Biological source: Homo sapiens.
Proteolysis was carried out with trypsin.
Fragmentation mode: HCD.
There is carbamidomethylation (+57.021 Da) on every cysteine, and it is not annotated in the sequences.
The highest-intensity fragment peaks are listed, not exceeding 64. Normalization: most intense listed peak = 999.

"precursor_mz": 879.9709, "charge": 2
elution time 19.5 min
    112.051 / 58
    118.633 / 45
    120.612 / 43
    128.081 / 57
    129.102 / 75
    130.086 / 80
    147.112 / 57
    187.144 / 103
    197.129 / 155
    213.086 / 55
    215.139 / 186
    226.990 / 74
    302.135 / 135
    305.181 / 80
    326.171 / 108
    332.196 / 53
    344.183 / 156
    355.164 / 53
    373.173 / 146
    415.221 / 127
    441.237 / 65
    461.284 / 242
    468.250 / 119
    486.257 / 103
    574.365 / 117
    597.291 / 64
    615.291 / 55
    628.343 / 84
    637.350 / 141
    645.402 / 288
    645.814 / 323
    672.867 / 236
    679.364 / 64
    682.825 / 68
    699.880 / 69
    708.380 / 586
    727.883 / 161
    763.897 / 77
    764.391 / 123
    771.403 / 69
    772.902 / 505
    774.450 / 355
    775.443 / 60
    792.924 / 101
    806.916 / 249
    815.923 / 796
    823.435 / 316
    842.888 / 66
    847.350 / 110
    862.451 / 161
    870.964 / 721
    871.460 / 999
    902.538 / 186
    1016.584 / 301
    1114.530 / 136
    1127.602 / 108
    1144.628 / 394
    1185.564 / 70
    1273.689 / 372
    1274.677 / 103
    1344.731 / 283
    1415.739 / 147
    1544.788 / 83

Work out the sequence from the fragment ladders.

From precursor m/z 879.9709 and charge 2+, the neutral mass comes to 1757.927 Da.

Start at 19.018 (water plus a proton) and follow the y series from the C-terminus:
y1 147.112: +128.094 = K
y3 305.181: +158.069 = a gap that may be A + S, or G + T (this step gives no order)
y4 461.284: +156.103 = R
y5 574.365: +113.081 = L/I
y6 645.402: +71.037 = A
y7 774.450: +129.048 = E
y8 902.538: +128.088 = K
y9 1016.584: +114.046 = N
y10 1144.628: +128.044 = Q
y11 1273.689: +129.061 = E
y12 1344.731: +71.042 = A
The last y ion falls 414.20 short of MH+, which corresponds to a gap, not read here

Reading from the N-terminal end, the b series starts at a proton (1.007):
b2 215.139: +214.132 = a gap that may be L/I + T (this step gives no order)
b3 344.183: +129.044 = E
b4 415.221: +71.038 = A
b5 486.257: +71.036 = A
b6 615.291: +129.034 = E
b? 1114.530: +499.239 = a gap, not read here
b? 1185.564: +71.034 = A

These singly charged ions give only part of the sequence: <214.132>EAAEQNKEALR<158.069>K. L stands for leucine or isoleucine, which have the same mass.

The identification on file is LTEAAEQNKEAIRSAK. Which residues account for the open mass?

LT accounts for the 214.132 gap (calc. 214.132).
SA accounts for the 158.069 gap (calc. 158.069).
Total: 1757.927 Da calculated, 1757.927 Da from the precursor.

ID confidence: confident
Peak identities:
- y1, 147.112
- y3, 305.181
- y4, 461.284
- y5, 574.365
- y6, 645.402
- y7, 774.450
- y8, 902.538
- y9, 1016.584
- y10, 1144.628
- y11, 1273.689
- y11 2+, 637.350
- y12, 1344.731
- y12 2+, 672.867
- y13, 1415.739
- y13 2+, 708.380
- y14, 1544.788
- y14 2+, 772.902
- y15 2+, 823.435
- b2, 215.139
- b3, 344.183
- b4, 415.221
- b5, 486.257
- b6, 615.291
- b10, 1114.530
- b11, 1185.564
- b13 2+, 727.883
- b14 2+, 771.403
- b15 2+, 806.916
- y1-H2O, 129.102
- y1-NH3, 130.086
- y10-NH3, 1127.602
- y11-H2O 2+, 628.343
- y13-NH3 2+, 699.880
- y14-H2O 2+, 763.897
- y14-NH3 2+, 764.391
- b2-H2O, 197.129
- b3-H2O, 326.171
- b5-H2O, 468.250
- b6-H2O, 597.291
- a2, 187.144
- p-H2O 2+, 870.964
- p-NH3 2+, 871.460
- int TEA, 302.135
- int TEAA, 373.173